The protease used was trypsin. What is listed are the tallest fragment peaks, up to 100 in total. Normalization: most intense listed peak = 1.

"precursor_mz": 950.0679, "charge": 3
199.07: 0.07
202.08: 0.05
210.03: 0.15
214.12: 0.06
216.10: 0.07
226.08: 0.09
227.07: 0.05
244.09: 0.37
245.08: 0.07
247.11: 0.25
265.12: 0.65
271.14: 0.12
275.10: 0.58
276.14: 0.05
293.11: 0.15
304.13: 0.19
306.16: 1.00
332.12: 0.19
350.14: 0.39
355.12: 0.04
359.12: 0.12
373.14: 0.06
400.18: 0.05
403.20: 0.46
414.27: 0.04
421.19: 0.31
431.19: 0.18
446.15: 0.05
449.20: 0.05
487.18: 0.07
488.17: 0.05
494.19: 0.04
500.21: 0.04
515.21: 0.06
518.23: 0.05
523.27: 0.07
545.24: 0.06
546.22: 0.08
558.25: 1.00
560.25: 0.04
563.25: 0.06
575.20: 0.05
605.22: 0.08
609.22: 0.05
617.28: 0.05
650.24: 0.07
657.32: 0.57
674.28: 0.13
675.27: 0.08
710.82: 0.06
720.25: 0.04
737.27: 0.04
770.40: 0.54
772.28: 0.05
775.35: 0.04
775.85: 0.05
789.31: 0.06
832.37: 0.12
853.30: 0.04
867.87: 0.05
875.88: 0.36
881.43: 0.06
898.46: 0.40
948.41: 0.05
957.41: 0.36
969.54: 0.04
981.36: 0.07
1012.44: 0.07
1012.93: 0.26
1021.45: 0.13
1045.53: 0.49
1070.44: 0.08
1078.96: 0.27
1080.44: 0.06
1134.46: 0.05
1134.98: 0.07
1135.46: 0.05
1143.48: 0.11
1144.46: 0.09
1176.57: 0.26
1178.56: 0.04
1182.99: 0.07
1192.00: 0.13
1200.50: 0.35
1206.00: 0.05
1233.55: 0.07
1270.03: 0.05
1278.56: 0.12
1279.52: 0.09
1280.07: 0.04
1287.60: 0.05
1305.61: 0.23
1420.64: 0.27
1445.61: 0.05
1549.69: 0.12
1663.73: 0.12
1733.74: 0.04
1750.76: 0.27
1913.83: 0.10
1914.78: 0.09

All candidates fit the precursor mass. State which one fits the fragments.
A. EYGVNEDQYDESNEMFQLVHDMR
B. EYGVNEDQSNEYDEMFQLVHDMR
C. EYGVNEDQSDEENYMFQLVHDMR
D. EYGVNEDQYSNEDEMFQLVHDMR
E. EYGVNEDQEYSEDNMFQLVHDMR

Option D.

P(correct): 99%
Assignments:
202.08: internal SN
214.12: internal VN
216.10: internal NE-CO
226.08: internal NE-H2O
227.07: internal ED-H2O
244.09: internal NE
245.08: internal ED
265.12: a2
271.14: internal GVN
275.10: b2-H2O
276.14: internal FQ
293.11: b2
306.16: y2
332.12: b3-H2O
350.14: b3
355.12: internal EDQ-H2O
359.12: internal NED
373.14: internal EDQ
400.18: internal GVNE
421.19: y3
431.19: b4-H2O
446.15: internal SNED
449.20: b4
487.18: internal NEDQ
488.17: internal NEDE
494.19: internal DQYS
523.27: y8++
545.24: b5-H2O
546.22: b5-NH3
558.25: y4
563.25: b5
657.32: y5
674.28: b6-H2O
710.82: y11++
770.40: y6
775.35: y12++
775.85: y12++ iso1
789.31: b7-H2O
832.37: y13++
875.88: y14++
881.43: y7-NH3
898.46: y7
948.41: y15-H2O++
957.41: y15++
1012.44: y16-H2O++
1012.93: y16-NH3++
1021.45: y16++
1045.53: y8
1070.44: y17-NH3++
1078.96: y17++
1080.44: b9-H2O
1134.46: y18-H2O++
1143.48: y18++
1176.57: y9
1192.00: y19-NH3++
1200.50: y19++
1206.00: b20-NH3++
1270.03: y21-NH3++
1278.56: y21++
1287.60: y10-H2O
1305.61: y10
1420.64: y11
1549.69: y12
1663.73: y13
1733.74: y14-NH3
1750.76: y14
1913.83: y15